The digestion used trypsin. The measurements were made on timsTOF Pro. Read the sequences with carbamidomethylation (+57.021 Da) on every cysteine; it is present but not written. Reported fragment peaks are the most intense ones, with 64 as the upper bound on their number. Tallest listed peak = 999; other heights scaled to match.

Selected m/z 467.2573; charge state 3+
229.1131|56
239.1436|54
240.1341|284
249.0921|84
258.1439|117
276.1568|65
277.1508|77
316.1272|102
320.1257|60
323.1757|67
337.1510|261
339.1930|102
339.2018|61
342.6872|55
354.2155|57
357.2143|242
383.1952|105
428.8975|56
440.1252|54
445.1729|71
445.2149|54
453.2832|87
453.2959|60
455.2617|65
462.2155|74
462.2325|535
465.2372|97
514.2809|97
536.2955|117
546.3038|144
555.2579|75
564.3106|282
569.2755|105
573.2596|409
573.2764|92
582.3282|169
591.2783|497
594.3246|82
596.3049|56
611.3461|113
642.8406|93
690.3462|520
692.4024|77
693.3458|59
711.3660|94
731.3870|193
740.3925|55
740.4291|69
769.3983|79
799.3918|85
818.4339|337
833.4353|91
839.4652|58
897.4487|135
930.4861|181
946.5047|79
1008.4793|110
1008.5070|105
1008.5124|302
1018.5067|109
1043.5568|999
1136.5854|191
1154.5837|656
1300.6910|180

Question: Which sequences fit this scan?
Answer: VKEPQKVEWEK 99%

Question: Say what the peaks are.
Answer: 258.1439 y2-H2O, 276.1568 y2, 316.1272 internal EW, 339.2018 b3-H2O, 354.2155 internal PQK, 357.2143 b3, 445.1729 internal EWE, 445.2149 y3-NH3, 453.2832 internal PQKV, 462.2325 y3, 465.2372 y7-NH3^2+, 564.3106 b5-H2O, 573.2596 y4-H2O, 582.3282 b5, 591.2783 y4, 690.3462 y5, 692.4024 b6-H2O, 818.4339 y6, 946.5047 y7, 1043.5568 y8, 1154.5837 y9-H2O, 1300.6910 y10

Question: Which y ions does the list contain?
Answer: y2, y3, y4, y5, y6, y7, y8 and y10.